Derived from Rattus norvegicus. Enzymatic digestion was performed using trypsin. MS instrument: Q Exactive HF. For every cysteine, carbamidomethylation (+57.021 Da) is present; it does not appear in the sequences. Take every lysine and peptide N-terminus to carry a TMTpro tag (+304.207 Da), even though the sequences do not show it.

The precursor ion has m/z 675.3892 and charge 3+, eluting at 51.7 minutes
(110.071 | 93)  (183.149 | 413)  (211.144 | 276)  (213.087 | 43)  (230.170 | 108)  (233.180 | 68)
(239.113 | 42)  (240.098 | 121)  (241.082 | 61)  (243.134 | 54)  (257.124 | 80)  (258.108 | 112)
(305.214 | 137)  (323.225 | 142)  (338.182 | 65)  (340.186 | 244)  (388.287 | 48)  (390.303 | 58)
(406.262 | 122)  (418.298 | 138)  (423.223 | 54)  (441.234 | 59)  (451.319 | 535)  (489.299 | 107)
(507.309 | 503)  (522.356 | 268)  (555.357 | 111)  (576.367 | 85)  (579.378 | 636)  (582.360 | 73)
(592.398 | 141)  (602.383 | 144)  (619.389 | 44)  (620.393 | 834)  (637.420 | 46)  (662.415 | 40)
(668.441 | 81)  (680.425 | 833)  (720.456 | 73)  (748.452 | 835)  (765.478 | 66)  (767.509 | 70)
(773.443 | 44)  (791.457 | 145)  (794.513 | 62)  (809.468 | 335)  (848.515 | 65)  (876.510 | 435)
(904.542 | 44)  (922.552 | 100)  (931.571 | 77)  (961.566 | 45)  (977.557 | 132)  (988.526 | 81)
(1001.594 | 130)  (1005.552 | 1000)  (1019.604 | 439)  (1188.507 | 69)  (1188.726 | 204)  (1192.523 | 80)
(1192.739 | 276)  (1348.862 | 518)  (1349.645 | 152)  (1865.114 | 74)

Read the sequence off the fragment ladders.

The precursor ion (m/z 675.3892, charge 3+) has a neutral mass of 2023.146 Da.

y series, read from the C-terminus, starting from water plus a proton (19.018):
y1 451.319: +432.301 = K(+304.21)
y2 522.356: +71.037 = A
y3 579.378: +57.022 = G
y4 680.425: +101.047 = T
y5 809.468: +129.043 = E
y6 922.552: +113.084 = L/I
y7 1019.604: +97.052 = P
Difference between MH+ and the last y ion: 1004.55 = an unread stretch

The b ions, taken from the N-terminus, build up from a proton (1.007):
b1 406.262: +405.255 = T with the terminal +304.21
b2 507.309: +101.047 = T
b3 620.393: +113.084 = L/I
b4 748.452: +128.059 = Q
b5 876.510: +128.058 = Q
b6 1005.552: +129.042 = E

The peptide that matches is TTIQQEPLETGAK, with a calculated mass of 2023.145 Da. The mass differences alone cannot distinguish L from I.

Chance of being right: 99%
Peak assignments:
mz,ion
183.149,PL-CO internal
211.144,PL internal
240.098,QE-H2O internal
243.134,LE internal
257.124,QQ internal
258.108,QE internal
305.214,tag ion
340.186,EPL internal
406.262,b1
441.234,PLET internal
451.319,y1
489.299,b2-H2O
507.309,b2
522.356,y2
579.378,y3
592.398,a3
602.383,b3-H2O
620.393,b3
662.415,y4-H2O
680.425,y4
720.456,a4
748.452,b4
791.457,y5-H2O
809.468,y5
848.515,a5
876.510,b5
904.542,y6-H2O
922.552,y6
977.557,a6
988.526,b6-NH3
1001.594,y7-H2O
1005.552,b6
1019.604,y7